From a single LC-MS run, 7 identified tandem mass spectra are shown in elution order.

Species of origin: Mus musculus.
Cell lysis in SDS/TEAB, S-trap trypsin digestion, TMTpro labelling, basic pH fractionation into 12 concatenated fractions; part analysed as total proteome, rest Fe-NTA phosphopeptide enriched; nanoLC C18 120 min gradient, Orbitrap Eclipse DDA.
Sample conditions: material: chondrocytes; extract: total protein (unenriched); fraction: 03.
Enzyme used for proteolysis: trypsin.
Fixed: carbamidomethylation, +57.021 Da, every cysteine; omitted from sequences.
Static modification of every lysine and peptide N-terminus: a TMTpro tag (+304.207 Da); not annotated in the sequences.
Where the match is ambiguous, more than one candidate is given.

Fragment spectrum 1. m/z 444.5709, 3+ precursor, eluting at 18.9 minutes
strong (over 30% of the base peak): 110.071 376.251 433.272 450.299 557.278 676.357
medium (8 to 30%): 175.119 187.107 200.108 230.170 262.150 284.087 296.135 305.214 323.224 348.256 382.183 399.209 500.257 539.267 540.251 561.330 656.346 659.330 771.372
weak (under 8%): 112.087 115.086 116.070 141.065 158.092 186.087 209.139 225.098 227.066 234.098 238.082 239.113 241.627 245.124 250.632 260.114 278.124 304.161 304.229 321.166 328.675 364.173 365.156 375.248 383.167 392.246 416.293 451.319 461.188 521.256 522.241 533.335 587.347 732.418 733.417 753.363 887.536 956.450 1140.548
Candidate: AGQDVGTHSR
Reliability: high
Modified residues: only the fixed ones
Elemental formula: C48[13C]7H91N17[15N]2O19
Calculated mass: 1330.6914 Da
Explained intensity: 79%
Protein match: G patch domain-containing protein 1 (Gpatch1, Q9DBM1)
Precursor neutral mass: 1330.691 Da
Identified fragments:
  110.07 H immonium
  112.09 R-NH3 immonium
  158.09 y1-NH3
  175.12 y1
  186.09 internal GQ
  200.11 y3^2+
  225.10 internal HS
  239.11 internal TH
  241.63 y4-H2O^2+
  245.12 y2-NH3
  250.63 y4^2+
  262.15 y2
  278.12 internal GTH-H2O
  296.14 internal GTH
  305.21 tag ion
  328.68 y6^2+
  348.26 a1
  376.25 b1
  382.18 y3-NH3
  383.17 internal GTHS
  399.21 y3
  433.27 b2
  500.26 y4
  533.34 a3
  539.27 y5-H2O
  540.25 y5-NH3
  557.28 y5
  561.33 b3
  656.35 y6
  659.33 b4-NH3
  676.36 b4
  753.36 y7-H2O
  771.37 y7
  956.45 y9
  1140.55 b9-NH3

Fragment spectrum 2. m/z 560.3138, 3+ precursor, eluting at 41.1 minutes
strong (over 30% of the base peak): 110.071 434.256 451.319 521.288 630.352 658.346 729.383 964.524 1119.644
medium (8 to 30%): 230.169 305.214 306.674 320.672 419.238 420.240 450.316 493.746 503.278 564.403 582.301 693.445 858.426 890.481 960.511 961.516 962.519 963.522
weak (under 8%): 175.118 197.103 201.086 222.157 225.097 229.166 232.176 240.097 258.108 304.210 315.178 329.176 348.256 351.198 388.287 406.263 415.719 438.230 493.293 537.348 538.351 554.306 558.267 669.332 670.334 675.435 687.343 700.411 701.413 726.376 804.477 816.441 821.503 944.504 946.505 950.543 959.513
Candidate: ESHAEQELK
Reliability: high
Modified residues: only the fixed ones
Elemental formula: C60[13C]14H121N15[15N]4O24
Calculated mass: 1677.9183 Da
Explained intensity: 61%
Protein match: Lysyl oxidase homolog 4 (Loxl4, E9Q600)
Precursor neutral mass: 1677.920 Da
Identified fragments:
  110.07 H immonium
  197.10 internal SH-CO
  201.09 internal AE
  225.10 internal SH
  240.10 internal EQ-H2O
  258.11 internal EQ
  305.21 tag ion
  320.67 b3-H2O^2+
  406.26 a1
  434.26 b1
  451.32 y1
  493.29 a2
  493.75 b6^2+
  503.28 b2-H2O
  521.29 b2
  554.31 precursor-H2O^3+
  558.27 b7^2+
  564.40 y2
  630.35 a3
  658.35 b3
  675.44 y3-H2O
  693.45 y3
  729.38 b4
  804.48 y4-NH3
  821.50 y4
  858.43 b5
  950.54 y5

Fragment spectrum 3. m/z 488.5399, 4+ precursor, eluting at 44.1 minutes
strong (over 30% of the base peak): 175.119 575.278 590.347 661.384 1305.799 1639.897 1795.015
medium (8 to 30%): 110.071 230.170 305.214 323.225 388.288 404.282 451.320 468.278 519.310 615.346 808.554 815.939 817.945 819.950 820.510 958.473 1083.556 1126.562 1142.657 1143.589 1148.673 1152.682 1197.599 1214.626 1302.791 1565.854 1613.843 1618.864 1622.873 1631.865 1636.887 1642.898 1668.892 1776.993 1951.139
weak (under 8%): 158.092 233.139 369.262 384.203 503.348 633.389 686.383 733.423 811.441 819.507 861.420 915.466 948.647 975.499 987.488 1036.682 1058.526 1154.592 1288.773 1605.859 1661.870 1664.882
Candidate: KAPAPFRPSSER
Reliability: fairly high
Modified residues: only the fixed ones
Elemental formula: C75[13C]14H145N21[15N]4O23
Calculated mass: 1950.1296 Da
Explained intensity: 24%
Protein match: 182 kDa tankyrase-1-binding protein (Tnks1bp1, P58871)
Precursor neutral mass: 1950.130 Da
Identified fragments:
  158.09 y1-NH3
  175.12 y1
  305.21 tag ion
  369.26 b1^2+
  575.28 y5
  808.55 b2
  861.42 y7-NH3
  958.47 y8-NH3
  975.50 y8
  1126.56 y10-NH3
  1143.59 y10
  1197.60 y11-NH3
  1214.63 y11
  1951.14 precursor

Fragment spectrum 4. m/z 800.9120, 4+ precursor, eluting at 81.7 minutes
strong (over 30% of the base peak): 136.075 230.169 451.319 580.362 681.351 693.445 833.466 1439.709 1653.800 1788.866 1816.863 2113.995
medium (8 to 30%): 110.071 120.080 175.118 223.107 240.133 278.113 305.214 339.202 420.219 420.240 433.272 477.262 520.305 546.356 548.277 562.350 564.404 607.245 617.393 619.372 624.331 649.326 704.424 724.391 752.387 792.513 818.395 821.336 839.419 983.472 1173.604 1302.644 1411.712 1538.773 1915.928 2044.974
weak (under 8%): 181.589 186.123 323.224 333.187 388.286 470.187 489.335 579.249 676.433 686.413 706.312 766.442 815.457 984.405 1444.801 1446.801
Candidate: QIASEPQDEHVDYVESYNVIEK
Reliability: high
Modified residues: only the fixed ones
Elemental formula: C129[13C]14H220N30[15N]4O48
Calculated mass: 3199.6170 Da
Explained intensity: 72%
Protein match: Matrilin-1 (Matn1, P51942)
Precursor neutral mass: 3199.619 Da
Identified fragments:
  110.07 H immonium
  136.08 Y immonium
  278.11 internal YN
  305.21 tag ion
  433.27 b1
  451.32 y1
  470.19 internal EPQD
  546.36 b2
  562.35 y2-H2O
  580.36 y2
  607.25 internal PQDEH
  617.39 b3
  676.43 a4
  686.41 b4-H2O
  693.45 y3
  704.42 b4
  706.31 internal PQDEHV
  792.51 y4
  815.46 b5-H2O
  818.40 b12-H2O^2+
  833.47 b5
  1173.60 b8
  1302.64 b9
  1411.71 a10
  1439.71 b10
  1538.77 b11
  1653.80 b12
  1788.87 a13
  1816.86 b13
  1915.93 b14
  2044.97 b15
  2114.00 b16-H2O

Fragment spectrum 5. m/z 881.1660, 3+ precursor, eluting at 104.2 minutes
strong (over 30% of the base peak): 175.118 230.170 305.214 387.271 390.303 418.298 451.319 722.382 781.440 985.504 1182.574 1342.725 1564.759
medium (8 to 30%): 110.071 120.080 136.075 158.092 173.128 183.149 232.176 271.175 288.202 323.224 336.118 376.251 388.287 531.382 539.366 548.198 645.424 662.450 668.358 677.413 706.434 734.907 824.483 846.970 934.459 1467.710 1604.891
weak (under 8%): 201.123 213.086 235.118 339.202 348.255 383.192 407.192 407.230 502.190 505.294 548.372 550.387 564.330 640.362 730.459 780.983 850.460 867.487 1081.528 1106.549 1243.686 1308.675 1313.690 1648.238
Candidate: LINKPGLDTFPDYGDVLR
Reliability: high
Modified residues: only the fixed ones
Elemental formula: C109[13C]14H195N25[15N]4O34
Calculated mass: 2640.4772 Da
Explained intensity: 55%
Protein match: Death domain-associated protein 6 (Daxx, O35613)
Precursor neutral mass: 2640.476 Da
Identified fragments:
  120.08 F immonium
  136.08 Y immonium
  158.09 y1-NH3
  175.12 y1
  213.09 internal PD
  271.18 y2-NH3
  288.20 y2
  305.21 tag ion
  336.12 internal DYG
  383.19 internal PGLD
  387.27 y3
  390.30 a1
  418.30 b1
  531.38 b2
  539.37 b4^2+
  548.20 internal PDYGD
  645.42 b3
  722.38 y6
  730.46 b8^2+
  780.98 b9^2+
  934.46 y8
  1081.53 y9
  1182.57 y10
  1467.71 y13
  1564.76 y14

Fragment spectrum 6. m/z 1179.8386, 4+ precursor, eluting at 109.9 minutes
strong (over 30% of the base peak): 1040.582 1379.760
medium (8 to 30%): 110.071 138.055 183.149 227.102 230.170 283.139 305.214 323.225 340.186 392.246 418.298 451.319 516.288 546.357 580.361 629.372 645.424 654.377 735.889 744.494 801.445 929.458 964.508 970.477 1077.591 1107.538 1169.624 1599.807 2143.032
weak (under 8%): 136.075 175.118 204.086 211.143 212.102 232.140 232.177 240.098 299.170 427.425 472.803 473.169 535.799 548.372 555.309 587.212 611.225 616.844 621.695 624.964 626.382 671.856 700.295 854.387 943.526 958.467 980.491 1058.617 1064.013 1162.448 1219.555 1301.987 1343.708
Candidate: SYVFYLHQQEQETQGAAAPANPEMDNLPLEPNSILGQVGR
Reliability: fairly high
Modified residues: only the fixed ones
Elemental formula: C201[13C]7H320N54[15N]2O67S
Calculated mass: 4715.3251 Da
Explained intensity: 67%
Protein match: Bcl-2 homologous antagonist/killer (Bak1, O08734)
Precursor neutral mass: 4715.325 Da
Identified fragments:
  110.07 H immonium
  136.08 Y immonium
  175.12 y1
  183.15 internal LP-CO
  211.14 internal LP
  212.10 internal NP
  227.10 internal PE
  232.14 y2
  283.14 internal PAN
  299.17 internal LGQ
  305.21 tag ion
  340.19 internal PLE
  392.25 b1
  473.17 internal PEMD
  516.29 y5
  555.31 b2
  587.21 internal PEMDN
  626.38 a3
  629.37 y6
  654.38 b3
  671.86 b8^2+
  700.30 internal PEMDNL
  735.89 b9^2+
  801.45 b4
  943.53 y9
  964.51 b5
  970.48 b13-H2O^2+
  1040.58 y10
  1077.59 b6
  1107.54 b16^2+
  1169.62 y11
  1379.76 y13
  1599.81 b10
  2143.03 b15

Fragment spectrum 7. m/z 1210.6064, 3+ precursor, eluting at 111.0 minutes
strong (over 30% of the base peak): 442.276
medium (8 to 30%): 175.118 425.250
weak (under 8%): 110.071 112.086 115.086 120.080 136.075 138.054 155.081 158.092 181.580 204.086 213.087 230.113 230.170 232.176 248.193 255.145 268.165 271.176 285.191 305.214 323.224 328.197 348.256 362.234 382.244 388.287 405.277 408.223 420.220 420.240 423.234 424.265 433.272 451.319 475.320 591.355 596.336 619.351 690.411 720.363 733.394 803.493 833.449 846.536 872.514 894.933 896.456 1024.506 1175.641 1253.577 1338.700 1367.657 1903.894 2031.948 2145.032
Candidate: QWNYKDDDDDQLFYTQLYLDPGLR
Reliability: high
Modified residues: only the fixed ones
Elemental formula: C153[13C]14H243N35[15N]4O51
Calculated mass: 3628.7971 Da
Explained intensity: 77%
Protein match: Multifunctional procollagen lysine hydroxylase and glycosyltransferase LH3 (Plod3, Q9R0E1)
Precursor neutral mass: 3628.797 Da
Identified fragments:
  112.09 R-NH3 immonium
  120.08 F immonium
  136.08 Y immonium
  155.08 internal PG
  158.09 y1-NH3
  175.12 y1
  213.09 internal DP
  230.11 internal TQ
  268.17 internal PGL
  271.18 y2-NH3
  305.21 tag ion
  328.20 y3-NH3
  405.28 a1
  408.22 y7-H2O^2+
  424.27 y4-H2O
  425.25 y4-NH3
  433.27 b1
  442.28 y4
  591.36 a2
  619.35 b2
  733.39 b3
  833.45 y7
  894.93 b9^2+
  896.46 b4
  1175.64 y10
  1338.70 y11
  1903.89 b10
  2031.95 b11
  2145.03 b12